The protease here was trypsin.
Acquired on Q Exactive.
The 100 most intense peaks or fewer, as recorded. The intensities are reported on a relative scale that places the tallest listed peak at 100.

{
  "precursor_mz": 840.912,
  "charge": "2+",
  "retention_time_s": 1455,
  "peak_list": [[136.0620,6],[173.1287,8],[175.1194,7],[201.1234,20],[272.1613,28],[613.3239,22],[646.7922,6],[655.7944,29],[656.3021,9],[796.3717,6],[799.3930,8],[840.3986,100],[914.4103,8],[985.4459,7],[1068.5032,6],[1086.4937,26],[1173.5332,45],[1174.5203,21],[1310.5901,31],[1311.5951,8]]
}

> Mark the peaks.
175.1194 [y1 +R]; 613.3239 [y5]; 799.3930 [y7 +AD]; 914.4103 [y8 +D]; 985.4459 [y9 +A]; 1086.4937 [y10 +T]; 1173.5332 [y11 +S]; 1310.5901 [y12 +H]; 655.7944 [y12++]; 201.1234 [b2 +TV]; 272.1613 [b3 +A]; 1068.5032 [b11]; 646.7922 [y12-H2O++]; 173.1287 [a2]; 656.3021 [y12++ 13C]; 1311.5951 [y12 13C]

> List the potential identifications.
#1 TVAVHSTADADAMHVR - confident, 99%

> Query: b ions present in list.
b2, b3 and b11.

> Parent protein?
Biotin carboxylase (accC, Q57DK3), residues 28 to 43.